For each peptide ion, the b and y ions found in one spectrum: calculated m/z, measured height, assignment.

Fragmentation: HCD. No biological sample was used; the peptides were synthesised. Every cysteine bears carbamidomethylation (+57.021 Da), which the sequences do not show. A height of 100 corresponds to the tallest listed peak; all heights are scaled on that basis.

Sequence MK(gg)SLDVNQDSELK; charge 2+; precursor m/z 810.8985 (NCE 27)
147.113(5) y1
260.197(10) y2
374.186(36) b2
389.239(3) y3
461.218(11) b3
476.271(10) y4
574.302(8) b4
591.298(8) y5
689.329(6) b5
719.357(6) y6
745.378(16) y12++
788.397(11) b6
833.400(26) y7
902.440(4) b7
932.468(15) y8
1047.495(35) y9
1160.579(25) y10
1247.611(100) y11
1474.684(4) b12

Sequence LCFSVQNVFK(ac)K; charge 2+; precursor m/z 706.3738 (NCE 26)
147.113(23) y1
274.122(68) b2
317.218(20) y2
421.190(6) b3
464.287(24) y3
508.222(5) b4
563.355(5) y4
569.816(30) y9++
607.291(5) b5
649.832(44) y10++
677.398(23) y5
805.457(62) y6
904.525(33) y7
948.461(5) b8
991.557(51) y8
1138.625(100) y9
1265.635(5) b10

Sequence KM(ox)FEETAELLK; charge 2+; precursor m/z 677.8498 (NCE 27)
147.113(60) y1
260.197(48) y2
276.138(27) b2
373.281(27) y3
423.206(6) b3
427.192(2) b7++
491.713(20) b8++
502.324(9) y4
548.255(8) b9++
552.249(7) b4
573.361(9) y5
604.797(7) b10++
613.802(26) y10++
674.408(24) y6
681.291(9) b5
782.339(7) b6
803.451(27) y7
853.376(12) b7
932.494(31) y8
982.419(55) b8
1079.562(100) y9
1095.503(51) b9
1208.587(30) b10
1226.597(63) y10